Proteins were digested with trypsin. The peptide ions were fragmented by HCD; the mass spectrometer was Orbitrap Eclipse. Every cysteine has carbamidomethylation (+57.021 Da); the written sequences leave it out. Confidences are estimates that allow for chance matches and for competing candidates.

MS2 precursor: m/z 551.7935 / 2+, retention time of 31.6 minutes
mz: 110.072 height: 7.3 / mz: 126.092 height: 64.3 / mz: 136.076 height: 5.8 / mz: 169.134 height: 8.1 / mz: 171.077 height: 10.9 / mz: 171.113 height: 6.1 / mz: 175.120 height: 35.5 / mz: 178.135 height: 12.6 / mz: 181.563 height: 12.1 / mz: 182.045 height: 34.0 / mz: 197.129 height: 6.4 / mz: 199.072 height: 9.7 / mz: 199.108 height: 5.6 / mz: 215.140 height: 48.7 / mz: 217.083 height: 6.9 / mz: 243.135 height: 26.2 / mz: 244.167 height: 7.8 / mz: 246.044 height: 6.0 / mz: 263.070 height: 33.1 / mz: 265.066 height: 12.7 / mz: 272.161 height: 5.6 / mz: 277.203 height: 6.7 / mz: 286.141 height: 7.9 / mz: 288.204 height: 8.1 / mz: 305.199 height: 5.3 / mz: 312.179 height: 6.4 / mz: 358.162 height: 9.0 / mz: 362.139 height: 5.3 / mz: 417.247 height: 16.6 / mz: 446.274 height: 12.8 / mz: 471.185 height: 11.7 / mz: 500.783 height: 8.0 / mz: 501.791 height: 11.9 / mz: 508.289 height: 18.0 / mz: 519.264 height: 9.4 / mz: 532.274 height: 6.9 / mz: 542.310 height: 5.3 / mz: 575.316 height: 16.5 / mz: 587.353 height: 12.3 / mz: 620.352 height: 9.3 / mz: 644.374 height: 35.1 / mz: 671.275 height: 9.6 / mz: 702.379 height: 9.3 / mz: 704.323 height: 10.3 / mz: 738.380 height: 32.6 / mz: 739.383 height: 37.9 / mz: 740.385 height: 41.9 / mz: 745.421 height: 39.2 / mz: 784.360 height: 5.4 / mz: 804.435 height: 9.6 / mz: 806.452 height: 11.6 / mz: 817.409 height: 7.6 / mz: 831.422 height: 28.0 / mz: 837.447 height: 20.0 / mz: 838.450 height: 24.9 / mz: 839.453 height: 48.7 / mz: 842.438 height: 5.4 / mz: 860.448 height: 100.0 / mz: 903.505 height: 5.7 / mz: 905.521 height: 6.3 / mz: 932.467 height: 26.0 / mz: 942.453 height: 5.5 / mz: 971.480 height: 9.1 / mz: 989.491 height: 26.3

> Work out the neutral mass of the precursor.
In daltons, 1101.572, from (m/z − 1.00728) × 2.

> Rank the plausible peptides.
LEDTGGIIER (99%)

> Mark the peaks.
175.120: y1 | 215.140: a2 | 243.135: b2 | 358.162: b3 | 417.247: y3 | 587.353: y5 | 644.374: y6 | 745.421: y7 | 842.438: y8-18 | 860.448: y8 | 971.480: y9-18 | 989.491: y9
Further peaks fit a co-eluting peptide: DM[Oxidation]VYESALR/2 at m/z 550.26, with 263.070: b2 | 288.204: y2 | 362.139: b3 | 446.274: y4 | 575.316: y5 | 738.380: y6 | 837.447: y7